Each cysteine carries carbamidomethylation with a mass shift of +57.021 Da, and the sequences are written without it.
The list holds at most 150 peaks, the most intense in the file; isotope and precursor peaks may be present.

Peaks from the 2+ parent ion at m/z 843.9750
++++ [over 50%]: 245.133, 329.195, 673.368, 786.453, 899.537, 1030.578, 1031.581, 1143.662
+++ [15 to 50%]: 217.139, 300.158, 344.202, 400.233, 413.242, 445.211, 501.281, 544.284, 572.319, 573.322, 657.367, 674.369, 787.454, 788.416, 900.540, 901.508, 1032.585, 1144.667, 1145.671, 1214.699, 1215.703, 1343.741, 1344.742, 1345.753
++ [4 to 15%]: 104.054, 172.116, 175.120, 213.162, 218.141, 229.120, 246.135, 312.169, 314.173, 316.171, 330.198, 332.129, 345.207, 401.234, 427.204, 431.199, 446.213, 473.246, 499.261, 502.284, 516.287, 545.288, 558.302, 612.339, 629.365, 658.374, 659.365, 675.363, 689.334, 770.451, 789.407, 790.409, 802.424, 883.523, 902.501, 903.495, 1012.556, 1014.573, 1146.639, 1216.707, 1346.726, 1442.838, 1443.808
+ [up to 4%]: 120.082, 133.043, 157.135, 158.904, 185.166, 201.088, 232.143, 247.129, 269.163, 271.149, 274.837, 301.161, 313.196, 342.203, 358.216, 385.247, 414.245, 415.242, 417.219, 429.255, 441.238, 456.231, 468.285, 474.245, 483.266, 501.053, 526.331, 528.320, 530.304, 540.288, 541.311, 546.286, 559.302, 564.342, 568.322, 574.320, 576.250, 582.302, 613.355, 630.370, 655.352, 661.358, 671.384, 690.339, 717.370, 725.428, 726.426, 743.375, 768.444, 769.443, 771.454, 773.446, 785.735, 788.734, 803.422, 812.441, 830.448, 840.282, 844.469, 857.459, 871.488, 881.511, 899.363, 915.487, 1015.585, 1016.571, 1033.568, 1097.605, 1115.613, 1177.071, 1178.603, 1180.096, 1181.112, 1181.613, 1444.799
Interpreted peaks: y1 175.120, y2 232.143, y3 329.195, y4 400.233, y5 501.281, y6 572.319, y7 673.368, y8 786.453, y9 899.537, y10 1030.578, y11 1143.662, y12 1214.699, y13 1343.741, b2 245.133, b3 344.202, b4 473.246, b5 544.284, b6 657.367, b7 788.416, b9 1014.573, y3-NH3 312.169, y5-H2O 483.266, y7-H2O 655.352, y8-H2O 768.444, a2 217.139, a5 516.287, int LV-CO 185.166, int EA 201.088, int LV 213.162, int VE 229.120, int VEA 300.158, int EAI 314.173, int AIM 316.171, int LVE 342.203, int IML 358.216, int LVEA 413.242, int AIML 429.255, int EAIM 445.211, imm(M) 104.054, a2+i 218.141, b2+i 246.135, int VEA+i 301.161, y3+i 330.198, b3+i 345.207, y4+i 401.234, int LVEA+i 414.245, int EAIM+i 446.213, b4+i 474.245, y5+i 502.284, b5+i 545.288, b5+2i 546.286, y6+i 573.322, y6+2i 574.320, b6+i 658.374, y7+i 674.369, y8-H2O+i 769.443, y8+i 787.454, y9+i 900.540, b9+i 1015.585, y10+i 1031.581, y10+2i 1032.585, y11+i 1144.667, y11+2i 1145.671, y12+i 1215.703, y12+2i 1216.707, y13+i 1344.742, y13+2i 1345.753
Top hit: MLVEAIMLLTATAPGR
Confidence: very high, 99%
Chemical formula: C74H131N19O21S2 | Theoretical neutral mass: 1685.9208 Da | Precursor error: +8.7 ppm | Explained intensity: 83% | Source protein: Protein HGH1 homolog (HGH1, Q9BTY7) | Organism: Homo sapiens | Measured neutral mass: 1685.935 Da | Residues whose order the peaks leave open: M1-L2

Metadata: The material is from Homo sapiens. Recorded for this sample: extract: whole proteome; method: triplex SILAC (light/medium/heavy), basic reversed-phase fractionation, Q Exactive; silac mix: light DMSO, medium lenalidomide 1 uM, heavy lenalidomide 10 uM; fraction: 18. Digestion enzyme: trypsin. Fragmentation was done with HCD.